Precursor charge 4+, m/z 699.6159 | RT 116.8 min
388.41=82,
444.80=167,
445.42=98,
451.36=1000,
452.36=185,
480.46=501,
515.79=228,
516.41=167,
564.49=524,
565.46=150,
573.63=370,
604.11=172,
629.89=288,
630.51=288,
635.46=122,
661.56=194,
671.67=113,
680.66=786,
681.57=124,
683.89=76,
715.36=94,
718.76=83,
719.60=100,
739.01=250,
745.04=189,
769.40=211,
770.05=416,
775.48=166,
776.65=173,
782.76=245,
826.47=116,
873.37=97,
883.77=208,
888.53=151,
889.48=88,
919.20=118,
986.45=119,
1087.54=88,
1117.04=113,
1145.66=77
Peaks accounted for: 388.41 = b5 2+, 451.36 = y1, 452.36 = y1 iso1, 480.46 = b7 2+, 564.49 = y2, 565.46 = y2 iso1, 573.63 = b9 2+, 604.11 = y8 2+, 629.89 = b10 2+, 635.46 = y3, 661.56 = y9 2+, 680.66 = b11 2+, 718.76 = y10 2+, 769.40 = y11 2+, 775.48 = b5, 883.77 = y13 2+, 888.53 = b6, 889.48 = b6 iso1, 919.20 = y14 2+, 1145.66 = b9
Matches:
  [+304.2071]-IGNEGLAADLTDDPDTEEALK[+304.2071] [near certain]
Mods: a TMTpro tag on the N-terminus and a TMTpro tag on K21
Molecular formula: C107[13C]14H197N25[15N]4O45
Explained intensity: 63%
Cleavages seen: 12 of 20
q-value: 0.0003
Protein: Striatin-3 (STRN3, Q13033)
Location: 283-303
Species: Homo sapiens
Measured neutral mass: 2794.434 Da
Order not fixed by the main ion series: I1-G5, P14-E18

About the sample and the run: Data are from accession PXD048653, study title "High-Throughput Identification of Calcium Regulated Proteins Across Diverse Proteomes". Derived from Homo sapiens. Sample details: strain: HEK293T; material: cell lysate, soluble fraction after heating; treatment: thermal gradient 42-62 °C (PISA); fraction: 3. Proteolytic enzyme: trypsin. The instrument was Orbitrap Eclipse, and the fragmentation method was CID. The fragment scans are low resolution (about ±0.5 m/z).